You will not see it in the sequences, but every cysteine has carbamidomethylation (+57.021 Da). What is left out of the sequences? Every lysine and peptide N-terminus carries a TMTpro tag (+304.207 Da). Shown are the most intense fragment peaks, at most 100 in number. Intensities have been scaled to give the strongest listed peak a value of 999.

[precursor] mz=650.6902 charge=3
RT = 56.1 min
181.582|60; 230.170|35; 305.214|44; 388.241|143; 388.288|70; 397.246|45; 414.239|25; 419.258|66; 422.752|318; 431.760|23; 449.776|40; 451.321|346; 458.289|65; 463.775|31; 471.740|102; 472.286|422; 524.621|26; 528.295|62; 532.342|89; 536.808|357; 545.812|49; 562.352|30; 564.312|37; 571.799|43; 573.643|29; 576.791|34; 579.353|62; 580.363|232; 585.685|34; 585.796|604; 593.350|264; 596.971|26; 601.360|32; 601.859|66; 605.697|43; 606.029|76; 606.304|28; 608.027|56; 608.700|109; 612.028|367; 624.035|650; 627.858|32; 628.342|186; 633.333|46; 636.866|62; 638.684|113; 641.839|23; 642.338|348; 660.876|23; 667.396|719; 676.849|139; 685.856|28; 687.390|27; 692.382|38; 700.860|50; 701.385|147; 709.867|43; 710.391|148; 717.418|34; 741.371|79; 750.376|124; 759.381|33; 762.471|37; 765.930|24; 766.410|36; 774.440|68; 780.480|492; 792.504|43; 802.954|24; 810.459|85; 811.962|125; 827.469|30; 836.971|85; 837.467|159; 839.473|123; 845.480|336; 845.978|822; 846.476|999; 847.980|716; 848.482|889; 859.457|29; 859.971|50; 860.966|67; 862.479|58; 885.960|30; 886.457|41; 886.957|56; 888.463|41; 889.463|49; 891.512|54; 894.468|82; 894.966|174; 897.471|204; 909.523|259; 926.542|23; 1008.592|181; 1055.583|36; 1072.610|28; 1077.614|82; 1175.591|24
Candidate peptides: {"NLSRS[Phospho]VEISEK": "99%"}
Elemental formula: C68[13C]14H143N18[15N]4O29P; Calculated monoisotopic mass: 1949.0480 Da; Mass error: +0.4 ppm; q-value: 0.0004; Neutral mass: 1949.049 Da; Stretches of unproven order: S3-R4
Fragment assignments:
305.214: cleaved tag
388.241: b4^2+
419.258: b1
422.752: b5-H3PO4^2+
451.321: y1
471.740: b5^2+
472.286: b6-H3PO4^2+
532.342: b2
536.808: b7-H3PO4^2+
562.352: y2-H2O
576.791: b7-H2O^2+
580.363: y2
585.796: b7^2+
593.350: b8-H3PO4^2+
601.360: b3-H2O
633.333: b8-H2O^2+
636.866: b9-H3PO4^2+
642.338: b8^2+
660.876: y9-H3PO4^2+
667.396: y3
676.849: b9-H2O^2+
685.856: b9^2+
700.860: y9-H2O^2+
701.385: b10-H3PO4^2+
709.867: y9^2+
717.418: y10-H3PO4^2+
741.371: b10-H2O^2+
750.376: b10^2+
762.471: y4-H2O
766.410: y10^2+
780.480: y4
891.512: y5-H2O
909.523: y5
1008.592: y6
1072.610: b7-H3PO4
1077.614: y7-H3PO4
1175.591: y7

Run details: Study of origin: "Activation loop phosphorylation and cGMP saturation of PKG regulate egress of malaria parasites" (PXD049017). In terms of species, the sample is from Plasmodium falciparum 3D7. Experimental condition: strain: 3D7; material: schizonts; treatment: compound 2 for 2 h then washout for 15 min; extract: phosphopeptides (SMOAC TiO2 and Fe-NTA), high pH reversed-phase fraction; tmt mix: PKG-GFP control, pkg T695A and pkg T695E lines (rapamycin treated), 3 biological x 2 technical replicates; fraction: 4. The protease here was trypsin. Instrument: Orbitrap Eclipse, CID.